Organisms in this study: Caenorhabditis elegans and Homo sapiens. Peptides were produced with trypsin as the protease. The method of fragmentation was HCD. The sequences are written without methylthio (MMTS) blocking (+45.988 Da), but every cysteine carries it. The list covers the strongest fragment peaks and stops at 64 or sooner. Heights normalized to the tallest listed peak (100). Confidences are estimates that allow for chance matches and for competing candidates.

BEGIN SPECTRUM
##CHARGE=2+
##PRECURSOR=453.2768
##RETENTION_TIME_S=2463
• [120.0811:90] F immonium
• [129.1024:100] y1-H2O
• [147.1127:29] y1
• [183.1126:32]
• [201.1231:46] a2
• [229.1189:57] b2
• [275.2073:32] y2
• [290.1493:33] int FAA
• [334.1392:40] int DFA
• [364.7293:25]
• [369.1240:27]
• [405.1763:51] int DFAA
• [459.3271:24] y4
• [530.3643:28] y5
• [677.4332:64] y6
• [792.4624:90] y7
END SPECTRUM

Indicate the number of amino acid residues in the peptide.
A total of 8 residues.

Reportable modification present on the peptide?
No, nothing to report.

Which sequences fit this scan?
IDFAALKK
Posterior probability: 99%

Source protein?
ATP synthase subunit d, mitochondrial (atp-5, Q17763, Caenorhabditis elegans), residues 54 to 61.

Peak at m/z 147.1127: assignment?
The identity of the m/z 147.1127 peak is y1: the last residue (K), charge 1+.

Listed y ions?
y1, y2, y4, y5, y6 and y7.

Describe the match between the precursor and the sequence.
The calculated m/z is 453.2764, so the error is +0.9 ppm.